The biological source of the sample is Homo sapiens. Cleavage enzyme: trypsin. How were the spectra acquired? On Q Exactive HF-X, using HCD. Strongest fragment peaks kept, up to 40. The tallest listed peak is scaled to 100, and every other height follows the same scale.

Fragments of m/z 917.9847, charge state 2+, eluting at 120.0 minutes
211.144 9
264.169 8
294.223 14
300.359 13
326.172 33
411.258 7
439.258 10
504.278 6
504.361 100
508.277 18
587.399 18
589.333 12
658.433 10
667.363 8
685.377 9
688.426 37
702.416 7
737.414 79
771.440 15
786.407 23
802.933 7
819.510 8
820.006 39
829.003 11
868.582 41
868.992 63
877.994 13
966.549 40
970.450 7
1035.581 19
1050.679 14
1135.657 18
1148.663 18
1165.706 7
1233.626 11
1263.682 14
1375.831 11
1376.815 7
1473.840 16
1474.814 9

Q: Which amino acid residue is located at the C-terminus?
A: The residue is arginine (R).

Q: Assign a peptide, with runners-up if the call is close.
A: K(+4.03)MPLDLS(+79.97)PLAT(+79.97)PIIR(+6.02), probability 99%

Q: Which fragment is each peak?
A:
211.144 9 int. PL
264.169 8 b2
294.223 14 y2
300.359 13 ?
326.172 33 int. PLD
411.258 7 ?
439.258 10 int. PLDL
504.278 6 ?
504.361 100 y4
508.277 18 ?
587.399 18 y5-H3PO4
589.333 12 b5
658.433 10 y6-H3PO4
667.363 8 y5-H2O
685.377 9 y5
688.426 37 ?
702.416 7 b6
737.414 79 y13-H3PO4²⁺
771.440 15 b7-H3PO4
786.407 23 y13²⁺
802.933 7 y14-H3PO4²⁺
819.510 8 ?
820.006 39 ?
829.003 11 ?
868.582 41 y8-H3PO4
868.992 63 precursor-H3PO4²⁺
877.994 13 ?
966.549 40 y8
970.450 7 ?
1035.581 19 y9-H3PO4
1050.679 14 ?
1135.657 18 ?
1148.663 18 y10-H3PO4
1165.706 7 ?
1233.626 11 b11-H3PO4
1263.682 14 y11-H3PO4
1375.831 11 ?
1376.815 7 ?
1473.840 16 y13-H3PO4
1474.814 9 ?

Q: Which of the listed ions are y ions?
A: y2, y4, y5, y8 and y13.

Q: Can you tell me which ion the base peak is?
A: What appears at m/z 504.361 is y4, namely the last 4 residues (PIIR), charge 1+.

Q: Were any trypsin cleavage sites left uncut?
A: No.

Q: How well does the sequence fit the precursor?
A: Against the calculated m/z of 917.9810, the error is +4.1 ppm.